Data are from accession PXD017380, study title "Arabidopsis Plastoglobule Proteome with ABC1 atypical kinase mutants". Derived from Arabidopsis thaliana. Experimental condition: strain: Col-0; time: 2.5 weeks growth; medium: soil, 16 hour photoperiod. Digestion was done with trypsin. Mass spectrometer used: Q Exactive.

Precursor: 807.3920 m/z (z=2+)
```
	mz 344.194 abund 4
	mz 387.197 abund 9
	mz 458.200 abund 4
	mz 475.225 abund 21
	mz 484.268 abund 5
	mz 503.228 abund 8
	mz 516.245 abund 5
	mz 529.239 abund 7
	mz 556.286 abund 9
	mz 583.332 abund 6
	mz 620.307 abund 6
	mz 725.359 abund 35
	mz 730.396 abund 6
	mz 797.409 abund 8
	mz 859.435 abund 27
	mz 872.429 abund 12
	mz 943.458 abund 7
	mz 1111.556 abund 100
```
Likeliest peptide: STAGWPAAFPVFEPH
Posterior probability: 0.90
Competing matches: -
Modifications: none; Precursor error: +1.3 ppm; Matched intensity: 65%; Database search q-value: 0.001; Neutral mass: 1612.769 Da; Specificity: one end was not made by the enzyme; Order taken from the database: S1-W5, P6-A7, P10-V11, F12-H15
Peaks accounted for: 1111.556 [y10], 725.359 [y6], 872.429 [y7], 556.286 [y10++], 503.228 [b5], 943.458 [y8], 529.239 [y4], 344.194 [internal-FPV]